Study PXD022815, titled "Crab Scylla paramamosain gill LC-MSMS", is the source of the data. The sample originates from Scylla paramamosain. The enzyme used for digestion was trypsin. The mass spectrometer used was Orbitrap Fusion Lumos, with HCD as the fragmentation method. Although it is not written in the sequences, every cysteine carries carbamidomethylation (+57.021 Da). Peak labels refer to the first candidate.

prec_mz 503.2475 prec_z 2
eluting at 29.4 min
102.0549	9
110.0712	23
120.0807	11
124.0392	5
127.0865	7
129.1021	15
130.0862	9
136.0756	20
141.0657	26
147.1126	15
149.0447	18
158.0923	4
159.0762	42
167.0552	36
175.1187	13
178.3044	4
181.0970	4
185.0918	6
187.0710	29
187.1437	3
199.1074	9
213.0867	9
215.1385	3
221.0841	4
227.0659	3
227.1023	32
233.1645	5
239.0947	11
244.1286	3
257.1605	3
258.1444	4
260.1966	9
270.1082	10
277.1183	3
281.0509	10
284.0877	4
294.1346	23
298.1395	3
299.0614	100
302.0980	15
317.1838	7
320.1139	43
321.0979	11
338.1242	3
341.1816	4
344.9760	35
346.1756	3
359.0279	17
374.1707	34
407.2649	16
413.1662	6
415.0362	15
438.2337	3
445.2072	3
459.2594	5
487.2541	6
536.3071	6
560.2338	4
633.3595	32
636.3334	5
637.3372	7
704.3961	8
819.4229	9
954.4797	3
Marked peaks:
y1 +K: 147.1126
y2 +L: 260.1966
y3 +F: 407.2649
y4 +E: 536.3071
y5 +P: 633.3595
y5²⁺: 317.1838
y6 +A: 704.3961
y7 +D: 819.4229
b2 +GE: 187.0710
b3 +D: 302.0980
y1-H2O: 129.1021
y1-NH3: 130.0862
b3-H2O: 284.0877
a2: 159.0762
internal-APE: 298.1395
internal-PEF: 374.1707
internal-EDAP: 413.1662
internal-APEF: 445.2072
internal-PEFL: 487.2541
imm(E): 102.0549
imm(F): 120.0807
Candidate: GEDAPEFLK
Probability correct: 99%
Modifications: none | Formula: C45H68N10O16 | Mass error: -1.0 ppm | Bonds covered: 7 of 8 | Order not fixed by the main ion series: G1-E2